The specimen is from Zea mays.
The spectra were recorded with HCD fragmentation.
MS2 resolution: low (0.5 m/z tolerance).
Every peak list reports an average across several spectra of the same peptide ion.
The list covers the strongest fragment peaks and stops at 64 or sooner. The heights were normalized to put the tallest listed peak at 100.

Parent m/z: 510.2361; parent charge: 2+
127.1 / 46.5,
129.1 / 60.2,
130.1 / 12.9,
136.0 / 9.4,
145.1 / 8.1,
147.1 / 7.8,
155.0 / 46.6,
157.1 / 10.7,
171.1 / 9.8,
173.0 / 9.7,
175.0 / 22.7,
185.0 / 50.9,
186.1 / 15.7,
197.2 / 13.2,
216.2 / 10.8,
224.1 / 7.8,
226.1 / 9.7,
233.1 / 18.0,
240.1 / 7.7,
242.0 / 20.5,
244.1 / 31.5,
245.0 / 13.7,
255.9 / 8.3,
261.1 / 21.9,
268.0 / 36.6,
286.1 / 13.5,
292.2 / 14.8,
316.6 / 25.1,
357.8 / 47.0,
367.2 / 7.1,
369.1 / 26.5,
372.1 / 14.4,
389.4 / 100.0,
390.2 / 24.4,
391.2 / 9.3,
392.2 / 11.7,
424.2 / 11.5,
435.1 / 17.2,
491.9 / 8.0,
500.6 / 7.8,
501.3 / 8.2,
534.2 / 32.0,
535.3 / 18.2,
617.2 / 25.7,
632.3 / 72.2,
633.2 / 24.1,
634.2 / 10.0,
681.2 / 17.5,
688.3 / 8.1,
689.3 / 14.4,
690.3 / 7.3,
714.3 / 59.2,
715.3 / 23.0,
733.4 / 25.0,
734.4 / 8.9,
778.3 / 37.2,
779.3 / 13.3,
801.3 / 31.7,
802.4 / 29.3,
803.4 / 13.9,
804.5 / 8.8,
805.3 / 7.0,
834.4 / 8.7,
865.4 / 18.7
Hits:
  GPSPM(+15.99)VMER, 98%
Calculated monoisotopic mass: 1018.4576 Da | Share of listed intensity explained: 25% | Cleavages seen: 6 of 8
Peak annotations: 127.1 -> a2; 155.0 -> b2; 157.1 -> y1-H2O; 175.0 -> y1; 224.1 -> b3-H2O; 242.0 -> b3; 268.0 -> y4²⁺; 286.1 -> y2-H2O; 435.1 -> y3; 501.3 -> precursor-H2O²⁺; 534.2 -> y4; 681.2 -> y5; 778.3 -> y6; 779.3 -> y6 M+1; 865.4 -> y7